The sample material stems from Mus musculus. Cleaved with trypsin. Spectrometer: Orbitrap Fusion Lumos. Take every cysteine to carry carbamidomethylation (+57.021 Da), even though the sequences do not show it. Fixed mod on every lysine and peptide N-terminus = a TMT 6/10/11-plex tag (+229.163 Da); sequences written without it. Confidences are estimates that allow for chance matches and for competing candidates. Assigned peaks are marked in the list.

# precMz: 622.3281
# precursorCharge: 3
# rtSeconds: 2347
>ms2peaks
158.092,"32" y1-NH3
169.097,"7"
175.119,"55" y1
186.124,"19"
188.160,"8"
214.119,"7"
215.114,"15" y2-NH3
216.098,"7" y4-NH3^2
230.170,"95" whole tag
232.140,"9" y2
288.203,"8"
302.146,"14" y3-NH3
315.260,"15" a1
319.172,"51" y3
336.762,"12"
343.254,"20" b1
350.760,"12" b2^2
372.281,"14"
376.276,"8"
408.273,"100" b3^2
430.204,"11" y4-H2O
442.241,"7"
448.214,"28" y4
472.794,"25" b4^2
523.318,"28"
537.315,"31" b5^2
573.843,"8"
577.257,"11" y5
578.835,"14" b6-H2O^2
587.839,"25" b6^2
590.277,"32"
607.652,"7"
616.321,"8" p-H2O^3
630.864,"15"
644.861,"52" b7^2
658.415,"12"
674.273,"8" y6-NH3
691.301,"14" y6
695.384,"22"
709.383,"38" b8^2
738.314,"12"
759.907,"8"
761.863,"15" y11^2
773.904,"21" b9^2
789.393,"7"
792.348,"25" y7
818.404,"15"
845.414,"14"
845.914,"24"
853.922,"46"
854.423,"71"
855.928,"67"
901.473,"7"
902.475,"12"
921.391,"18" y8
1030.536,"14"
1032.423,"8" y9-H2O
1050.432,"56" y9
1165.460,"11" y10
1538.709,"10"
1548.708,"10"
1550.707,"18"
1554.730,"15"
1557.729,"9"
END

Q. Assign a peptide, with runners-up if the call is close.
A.
  LKDEETNEESGR (0.99)

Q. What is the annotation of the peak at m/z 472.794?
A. The peak at m/z 472.794 is b4^2: the first 4 residues (LKDE), charge 2+.